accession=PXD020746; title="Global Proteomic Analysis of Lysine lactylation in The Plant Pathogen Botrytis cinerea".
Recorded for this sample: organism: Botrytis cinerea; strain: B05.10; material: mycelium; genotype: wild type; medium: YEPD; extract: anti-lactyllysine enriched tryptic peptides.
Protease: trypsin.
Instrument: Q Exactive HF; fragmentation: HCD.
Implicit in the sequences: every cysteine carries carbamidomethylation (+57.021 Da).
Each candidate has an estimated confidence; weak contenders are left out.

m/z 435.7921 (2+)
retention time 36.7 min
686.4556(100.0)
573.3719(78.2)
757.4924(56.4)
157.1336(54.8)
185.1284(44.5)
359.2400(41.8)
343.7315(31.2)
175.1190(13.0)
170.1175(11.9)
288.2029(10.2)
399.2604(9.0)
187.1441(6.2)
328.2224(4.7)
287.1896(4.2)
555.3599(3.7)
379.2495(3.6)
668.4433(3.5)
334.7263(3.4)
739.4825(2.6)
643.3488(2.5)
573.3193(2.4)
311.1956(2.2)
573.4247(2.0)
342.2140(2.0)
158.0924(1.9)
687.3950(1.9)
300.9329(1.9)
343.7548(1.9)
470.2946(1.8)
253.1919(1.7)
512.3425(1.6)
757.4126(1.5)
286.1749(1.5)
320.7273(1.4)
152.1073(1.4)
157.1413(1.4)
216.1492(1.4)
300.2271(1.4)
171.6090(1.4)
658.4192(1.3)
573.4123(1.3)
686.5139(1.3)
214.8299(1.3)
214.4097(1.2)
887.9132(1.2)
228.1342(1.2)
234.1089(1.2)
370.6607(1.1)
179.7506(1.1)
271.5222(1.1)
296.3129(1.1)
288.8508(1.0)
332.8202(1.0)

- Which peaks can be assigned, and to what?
    175.1190 y1 +R
  288.2029 y2 +L
  359.2400 y3 +A
  573.3719 y4 +K(+86.04)
  287.1896 y4++
  686.4556 y5 +I
  343.7315 y5++
  757.4924 y6 +A
  379.2495 y6++
  185.1284 b2 +LA
  512.3425 b4 +IK(+86.04)
  158.0924 y1-NH3
  342.2140 y3-NH3
  555.3599 y4-H2O
  157.1336 a2
  286.1749 K(+86.04)A internal
  300.2271 IK(+86.04)-CO internal
  328.2224 IK(+86.04) internal
  399.2604 AIK(+86.04) internal
  470.2946 AIK(+86.04)A internal

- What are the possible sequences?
  LAIK(+86.04)ALR
Confidence: good, 90%
Other candidates: none in contention

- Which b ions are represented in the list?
  b2 and b4.

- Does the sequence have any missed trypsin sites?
  Count: 0.

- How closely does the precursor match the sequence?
  Compared with the calculated m/z (435.7922), the error amounts to -0.2 ppm.

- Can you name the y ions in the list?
  y1, y2, y3, y4, y5 and y6.